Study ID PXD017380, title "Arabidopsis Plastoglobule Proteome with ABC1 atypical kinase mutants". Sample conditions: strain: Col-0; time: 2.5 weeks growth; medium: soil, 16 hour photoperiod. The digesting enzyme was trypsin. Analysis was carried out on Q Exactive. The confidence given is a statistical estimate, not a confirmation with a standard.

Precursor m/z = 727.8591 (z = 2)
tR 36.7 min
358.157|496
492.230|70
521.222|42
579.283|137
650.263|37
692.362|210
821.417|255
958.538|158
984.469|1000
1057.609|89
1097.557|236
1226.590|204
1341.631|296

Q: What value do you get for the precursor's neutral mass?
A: 1453.704 Da, found by subtracting 1.00728 from the m/z and multiplying the difference by 2.

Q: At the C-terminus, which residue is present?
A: The residue is lysine (K).

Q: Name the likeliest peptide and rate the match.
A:
- IDEIYELSMVDK | 99%

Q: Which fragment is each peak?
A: y(8) = 984.47, b(3) = 358.16, y(11) = 1341.63, y(7) = 821.42, y(9) = 1097.56, y(6) = 692.36, y(10) = 1226.59, y(5) = 579.28, int DEIY = 521.22

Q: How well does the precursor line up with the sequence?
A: The expected m/z is 727.8578, making the error +1.8 ppm.

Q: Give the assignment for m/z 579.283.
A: Peak m/z 579.283 -> y(5): the last 5 residues (SMVDK), charge 1+.

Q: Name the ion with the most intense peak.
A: Identity of m/z 984.469: y(8) - the last 8 residues (YELSMVDK), charge 1+.

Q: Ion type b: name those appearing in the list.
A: b3.